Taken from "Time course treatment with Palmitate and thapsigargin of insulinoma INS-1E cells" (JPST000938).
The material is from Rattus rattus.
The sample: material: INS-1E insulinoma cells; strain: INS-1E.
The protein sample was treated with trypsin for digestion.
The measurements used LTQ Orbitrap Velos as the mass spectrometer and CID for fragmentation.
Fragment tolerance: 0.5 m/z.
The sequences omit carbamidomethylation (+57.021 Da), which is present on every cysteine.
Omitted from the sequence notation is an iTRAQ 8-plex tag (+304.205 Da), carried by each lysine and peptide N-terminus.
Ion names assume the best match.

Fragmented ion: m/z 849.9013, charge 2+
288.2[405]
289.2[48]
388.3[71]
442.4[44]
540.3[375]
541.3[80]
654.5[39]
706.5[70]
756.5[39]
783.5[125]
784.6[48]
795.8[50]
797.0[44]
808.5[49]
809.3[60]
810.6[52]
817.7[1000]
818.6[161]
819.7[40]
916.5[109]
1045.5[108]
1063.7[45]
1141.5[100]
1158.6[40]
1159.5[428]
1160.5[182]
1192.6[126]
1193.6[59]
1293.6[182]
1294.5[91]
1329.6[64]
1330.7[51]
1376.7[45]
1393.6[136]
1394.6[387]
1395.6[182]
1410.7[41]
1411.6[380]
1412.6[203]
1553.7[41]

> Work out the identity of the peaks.
288.2,y2
540.3,y4
756.5,y6
916.5,y7
1045.5,y8
1192.6,y9
1293.6,y10
654.5,b3
783.5,b4
1159.5,b7
1411.6,b9
706.5,b9^2
1141.5,b7-18
1393.6,b9-18
541.3,y4+i
784.6,b4+i
1160.5,b7+i
1193.6,y9+i
1294.5,y10+i
1412.6,b9+i

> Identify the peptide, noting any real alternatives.
TTFECTDHDLR (very strong, 99%)

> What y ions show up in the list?
y2, y4, y6, y7, y8, y9 and y10.

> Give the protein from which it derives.
Transcription termination factor 2, mitochondrial (Mterf2, Q5XIE2, Rattus norvegicus), residues 272 to 282.

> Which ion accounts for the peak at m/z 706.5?
The signal at m/z 706.5 is annotated b9^2: the first 9 residues (TTFECTDHD), charge 2+.

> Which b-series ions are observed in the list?
b3, b4, b7 and b9.